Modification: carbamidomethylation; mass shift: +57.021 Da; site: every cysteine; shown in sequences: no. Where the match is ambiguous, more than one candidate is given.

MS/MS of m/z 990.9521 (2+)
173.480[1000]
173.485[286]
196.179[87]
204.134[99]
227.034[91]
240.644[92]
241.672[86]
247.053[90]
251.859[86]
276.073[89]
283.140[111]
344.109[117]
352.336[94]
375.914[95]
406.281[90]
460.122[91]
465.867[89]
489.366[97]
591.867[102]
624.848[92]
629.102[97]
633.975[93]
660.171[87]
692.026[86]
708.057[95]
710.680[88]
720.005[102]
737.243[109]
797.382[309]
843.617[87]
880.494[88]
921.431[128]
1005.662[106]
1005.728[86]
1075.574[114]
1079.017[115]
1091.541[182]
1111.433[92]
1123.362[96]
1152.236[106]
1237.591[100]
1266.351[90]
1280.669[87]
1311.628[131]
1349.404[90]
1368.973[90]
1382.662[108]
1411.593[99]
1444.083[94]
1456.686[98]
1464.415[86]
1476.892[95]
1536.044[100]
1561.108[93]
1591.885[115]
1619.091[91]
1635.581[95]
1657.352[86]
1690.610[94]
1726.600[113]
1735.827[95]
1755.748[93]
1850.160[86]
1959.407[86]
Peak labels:
204.134 → y2+ +GK
921.431 → y8+
1091.541 → y10+ +GI
1311.628 → y12+ +GY
1382.662 → y13+ +A
797.382 → y15++ +PN
Top candidate: DASNPNAGYGITCVLEDGK
Assignment confidence: very likely, 90%
Chemical formula: C82H129N23O32S
Bonds covered: 6 of 18
Source protein: Coproporphyrinogen III oxidase isoform CPX2 (CPX2, Q4U0V8)
Position in protein: 82-100
Observed mass: 1979.890 Da

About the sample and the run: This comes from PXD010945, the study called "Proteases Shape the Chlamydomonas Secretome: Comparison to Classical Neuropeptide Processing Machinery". The sample is from Chlamydomonas reinhardtii. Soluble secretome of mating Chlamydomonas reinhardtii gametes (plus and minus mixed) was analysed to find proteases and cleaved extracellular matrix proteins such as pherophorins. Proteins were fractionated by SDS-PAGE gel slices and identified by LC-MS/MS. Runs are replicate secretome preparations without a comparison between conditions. Protease for the digest: trypsin. The fragmentation method was HCD, and the measurements were made on Orbitrap Fusion.